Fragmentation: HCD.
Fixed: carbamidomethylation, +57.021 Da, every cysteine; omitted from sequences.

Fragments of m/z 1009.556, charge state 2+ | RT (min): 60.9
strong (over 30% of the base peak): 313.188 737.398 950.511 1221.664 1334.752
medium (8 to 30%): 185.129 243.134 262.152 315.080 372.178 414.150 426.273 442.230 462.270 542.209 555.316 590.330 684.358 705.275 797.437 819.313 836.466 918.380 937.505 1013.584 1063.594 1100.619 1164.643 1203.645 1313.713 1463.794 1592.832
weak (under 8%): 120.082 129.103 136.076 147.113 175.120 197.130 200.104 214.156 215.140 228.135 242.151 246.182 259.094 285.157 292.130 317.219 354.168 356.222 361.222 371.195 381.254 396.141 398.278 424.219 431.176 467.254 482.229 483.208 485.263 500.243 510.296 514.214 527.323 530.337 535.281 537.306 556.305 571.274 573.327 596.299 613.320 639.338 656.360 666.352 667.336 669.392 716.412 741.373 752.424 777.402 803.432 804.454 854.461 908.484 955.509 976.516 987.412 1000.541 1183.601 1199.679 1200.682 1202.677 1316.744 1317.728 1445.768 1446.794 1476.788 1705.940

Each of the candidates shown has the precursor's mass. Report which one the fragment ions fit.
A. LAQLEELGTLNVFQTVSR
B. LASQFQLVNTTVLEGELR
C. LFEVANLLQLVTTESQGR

A, i.e. LAQLEELGTLNVFQTVSR.

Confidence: high
Assignments: 120.082 -> immonium F; 175.120 -> y1; 185.129 -> b2; 197.130 -> TL-H2O internal; 200.104 -> AQ internal; 214.156 -> QL-CO internal; 215.140 -> TL internal; 228.135 -> LN internal; 242.151 -> QL internal; 243.134 -> LE internal; 259.094 -> EE internal; 262.152 -> y2; 313.188 -> b3; 354.168 -> LEE-H2O internal; 361.222 -> y3; 371.195 -> QLE internal; 372.178 -> LEE internal; 398.278 -> a4; 426.273 -> b4; 442.230 -> AQLE internal; 462.270 -> y4; 485.263 -> LEEL internal; 527.323 -> a5; 537.306 -> b5-H2O; 555.316 -> b5; 590.330 -> y5; 656.360 -> a6; 666.352 -> b6-H2O; 667.336 -> b6-NH3; 684.358 -> b6; 737.398 -> y6; 797.437 -> b7; 836.466 -> y7; 854.461 -> b8; 908.484 -> y16-H2O++; 937.505 -> b9-H2O; 950.511 -> y8; 955.509 -> b9; 1000.541 -> prec-H2O++; 1063.594 -> y9; 1164.643 -> y10; 1203.645 -> y11-H2O; 1221.664 -> y11; 1316.744 -> y12-H2O; 1317.728 -> y12-NH3; 1334.752 -> y12; 1463.794 -> y13; 1592.832 -> y14